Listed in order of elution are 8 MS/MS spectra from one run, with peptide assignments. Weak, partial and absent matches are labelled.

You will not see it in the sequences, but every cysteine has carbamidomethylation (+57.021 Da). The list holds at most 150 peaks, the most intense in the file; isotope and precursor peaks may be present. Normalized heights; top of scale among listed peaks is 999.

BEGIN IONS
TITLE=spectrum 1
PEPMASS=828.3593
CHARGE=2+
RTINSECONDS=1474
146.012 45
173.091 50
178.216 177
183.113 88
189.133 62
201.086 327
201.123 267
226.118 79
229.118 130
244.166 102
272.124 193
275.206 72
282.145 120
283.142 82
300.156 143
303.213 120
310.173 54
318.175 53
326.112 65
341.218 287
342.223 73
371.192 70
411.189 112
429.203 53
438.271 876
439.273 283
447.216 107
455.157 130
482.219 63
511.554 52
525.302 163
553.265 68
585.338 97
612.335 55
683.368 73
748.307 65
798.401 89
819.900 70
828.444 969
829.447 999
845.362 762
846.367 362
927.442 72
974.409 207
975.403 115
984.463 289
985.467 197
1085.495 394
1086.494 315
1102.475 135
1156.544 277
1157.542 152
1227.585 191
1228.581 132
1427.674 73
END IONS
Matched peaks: 189.133: y1+; 318.175: y2+; 447.216: y3+; 748.307: y6+; 845.362: y7+; 974.409: y8+; 1102.475: y9+; 272.124: b3+; 429.203: y3-H2O+; 283.142: internal GPQ; 846.367: y7+ isotope
Suggested sequence: VGDGPQQEPGEDEER(+14.02) - 75%; alternatively VGDGPQQEPGEDEE(+14.02)R - 10%
The doubt is over which residue is modified.
Measured neutral mass: 1654.704 Da

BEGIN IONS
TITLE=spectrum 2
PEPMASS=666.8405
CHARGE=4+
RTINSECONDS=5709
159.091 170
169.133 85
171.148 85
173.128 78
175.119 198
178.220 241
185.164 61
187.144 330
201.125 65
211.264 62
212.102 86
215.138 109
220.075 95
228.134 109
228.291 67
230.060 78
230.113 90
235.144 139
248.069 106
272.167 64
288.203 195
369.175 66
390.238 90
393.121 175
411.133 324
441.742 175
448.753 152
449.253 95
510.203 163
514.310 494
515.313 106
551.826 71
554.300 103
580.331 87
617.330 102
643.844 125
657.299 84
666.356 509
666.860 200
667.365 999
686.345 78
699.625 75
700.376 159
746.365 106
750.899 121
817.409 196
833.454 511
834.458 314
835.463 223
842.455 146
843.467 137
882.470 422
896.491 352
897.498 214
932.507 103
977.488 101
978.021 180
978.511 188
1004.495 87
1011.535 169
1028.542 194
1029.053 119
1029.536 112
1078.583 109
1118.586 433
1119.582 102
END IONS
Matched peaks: 175.119: y1+; 514.310: y4+; 700.376: y6+; 896.491: y8+; 448.753: y8++; 1011.535: y9+; 643.844: y11++; 750.899: y13++; 978.021: y18++; 1028.542: y19++; 248.069: b2+; 411.133: b3+; 510.203: b4+; 1118.586: y21-H2O++; 230.060: b2-H2O+; 393.121: b3-H2O+; 220.075: a2+; 173.128: internal VT-CO; 201.125: internal VT; 212.102: internal PN; 228.134: internal GLG; 449.253: y8++ isotope; 515.313: y4+ isotope; 897.498: y8+ isotope; 1029.053: y19++ isotope
Suggested sequence: CSYVVTNGLGIN(+0.98)VFKDPVADPNKR - 50%; alternatively CSYVVTN(+0.98)GLGINVFKDPVADPNKR - 45%
The doubt is over which residue is modified.
Measured neutral mass: 2663.333 Da

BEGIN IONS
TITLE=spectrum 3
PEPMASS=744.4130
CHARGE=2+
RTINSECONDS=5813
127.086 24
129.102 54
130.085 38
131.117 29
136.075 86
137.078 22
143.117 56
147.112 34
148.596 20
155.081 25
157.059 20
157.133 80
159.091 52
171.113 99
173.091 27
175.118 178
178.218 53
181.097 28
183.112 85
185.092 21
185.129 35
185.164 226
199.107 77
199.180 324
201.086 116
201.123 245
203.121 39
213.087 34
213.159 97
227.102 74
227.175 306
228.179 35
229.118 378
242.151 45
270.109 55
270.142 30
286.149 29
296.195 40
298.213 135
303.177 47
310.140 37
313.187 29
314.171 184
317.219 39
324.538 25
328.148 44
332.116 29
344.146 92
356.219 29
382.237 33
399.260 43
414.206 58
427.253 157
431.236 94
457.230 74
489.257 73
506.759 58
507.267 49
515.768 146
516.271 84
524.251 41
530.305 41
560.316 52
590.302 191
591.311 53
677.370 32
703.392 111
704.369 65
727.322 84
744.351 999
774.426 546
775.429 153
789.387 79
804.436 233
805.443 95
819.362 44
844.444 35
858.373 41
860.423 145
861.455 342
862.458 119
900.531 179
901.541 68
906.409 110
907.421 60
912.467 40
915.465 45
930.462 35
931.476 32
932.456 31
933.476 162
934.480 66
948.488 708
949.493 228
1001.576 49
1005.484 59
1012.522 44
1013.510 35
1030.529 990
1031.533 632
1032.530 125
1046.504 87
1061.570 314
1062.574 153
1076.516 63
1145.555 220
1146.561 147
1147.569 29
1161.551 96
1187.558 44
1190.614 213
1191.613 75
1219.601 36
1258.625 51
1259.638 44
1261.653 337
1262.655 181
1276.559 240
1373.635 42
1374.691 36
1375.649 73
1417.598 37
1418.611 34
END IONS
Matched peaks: none made
Suggested sequence: not identified
Measured neutral mass: 1486.811 Da

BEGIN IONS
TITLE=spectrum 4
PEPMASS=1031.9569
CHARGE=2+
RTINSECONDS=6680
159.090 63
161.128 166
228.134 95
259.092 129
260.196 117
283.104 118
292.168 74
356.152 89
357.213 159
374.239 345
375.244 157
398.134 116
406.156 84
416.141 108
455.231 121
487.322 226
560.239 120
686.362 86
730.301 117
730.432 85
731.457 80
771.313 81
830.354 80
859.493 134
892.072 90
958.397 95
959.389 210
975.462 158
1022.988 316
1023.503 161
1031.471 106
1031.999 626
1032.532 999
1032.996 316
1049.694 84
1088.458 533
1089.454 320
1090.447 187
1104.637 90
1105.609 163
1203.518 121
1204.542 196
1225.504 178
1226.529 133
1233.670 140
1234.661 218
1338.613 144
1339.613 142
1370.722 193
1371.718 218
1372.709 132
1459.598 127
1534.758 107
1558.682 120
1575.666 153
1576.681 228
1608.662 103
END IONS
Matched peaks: none made
Suggested sequence: no confident match
Measured neutral mass: 2061.899 Da

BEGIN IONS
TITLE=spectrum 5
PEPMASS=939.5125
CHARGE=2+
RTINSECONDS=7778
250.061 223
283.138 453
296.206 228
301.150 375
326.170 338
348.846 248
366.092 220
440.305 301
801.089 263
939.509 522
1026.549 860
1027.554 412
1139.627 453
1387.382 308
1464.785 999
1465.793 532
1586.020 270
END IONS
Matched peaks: none made
Suggested sequence: no peptide assigned
Measured neutral mass: 1877.010 Da

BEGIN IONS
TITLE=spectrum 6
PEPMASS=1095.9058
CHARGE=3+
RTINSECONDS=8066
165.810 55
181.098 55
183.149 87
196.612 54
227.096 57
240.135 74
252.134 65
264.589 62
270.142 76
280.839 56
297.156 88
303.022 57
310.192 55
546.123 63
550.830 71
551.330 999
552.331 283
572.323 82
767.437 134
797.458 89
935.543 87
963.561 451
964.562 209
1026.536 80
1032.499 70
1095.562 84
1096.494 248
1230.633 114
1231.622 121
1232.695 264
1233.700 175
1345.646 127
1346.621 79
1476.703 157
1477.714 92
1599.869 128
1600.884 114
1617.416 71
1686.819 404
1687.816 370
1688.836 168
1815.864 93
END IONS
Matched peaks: 551.330: y5+; 797.458: y7+; 1026.536: y9+; 1230.633: y11+; 1345.646: y12+; 1476.703: y13+; 1686.819: y15+; 767.437: b9+; 963.561: b11+; 1232.695: b14+; 1599.869: b19+; 572.323: b13-H2O++; 240.135: internal PAA; 252.134: internal PTA-H2O; 270.142: internal PTA; 297.156: internal PAAG; 552.331: y5+ isotope; 964.562: b11+ isotope; 1233.700: b14+ isotope; 1477.714: y13+ isotope; 1600.884: b19+ isotope; 1687.816: y15+ isotope
Suggested sequence: KPAAGLSAAPVPTAPAAGAPLMDFGNDFVPPAPR(+14.02) - 35%
Measured neutral mass: 3284.696 Da

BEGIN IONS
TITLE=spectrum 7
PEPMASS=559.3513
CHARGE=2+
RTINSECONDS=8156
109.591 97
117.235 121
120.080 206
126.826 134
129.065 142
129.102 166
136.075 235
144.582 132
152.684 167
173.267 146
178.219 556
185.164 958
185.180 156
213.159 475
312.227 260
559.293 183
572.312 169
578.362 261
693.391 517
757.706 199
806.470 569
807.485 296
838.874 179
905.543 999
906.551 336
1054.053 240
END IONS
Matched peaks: 578.362: y4+; 693.391: y5+; 806.470: y6+; 905.543: y7+; 213.159: b2+; 312.227: b3+; 185.164: a2+; 136.075: immonium Y; 906.551: y7+ isotope
Suggested sequence: LVVLDYIIR(+14.02) - 80%
Measured neutral mass: 1116.688 Da

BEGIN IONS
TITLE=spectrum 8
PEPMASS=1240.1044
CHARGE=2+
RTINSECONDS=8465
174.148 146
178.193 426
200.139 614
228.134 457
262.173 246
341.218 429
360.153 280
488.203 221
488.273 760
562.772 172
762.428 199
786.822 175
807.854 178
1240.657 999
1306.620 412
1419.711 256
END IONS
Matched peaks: 488.273: y4+; 1306.620: y11+; 1419.711: y12+; 228.134: b2+; 341.218: b3+; 200.139: a2+
Suggested sequence: NLIPFDQMTIEDLNEAFPE(+14.02)TK - 35%
Measured neutral mass: 2478.194 Da

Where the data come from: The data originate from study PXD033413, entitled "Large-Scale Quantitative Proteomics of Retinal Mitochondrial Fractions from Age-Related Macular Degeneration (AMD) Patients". The sample is from Homo sapiens. The sample: material: retinal pigment epithelium, organelle-enriched fraction; clinical group: early AMD (Minnesota Grading System stage 2). Digestion: trypsin. Recorded on Orbitrap Fusion Lumos.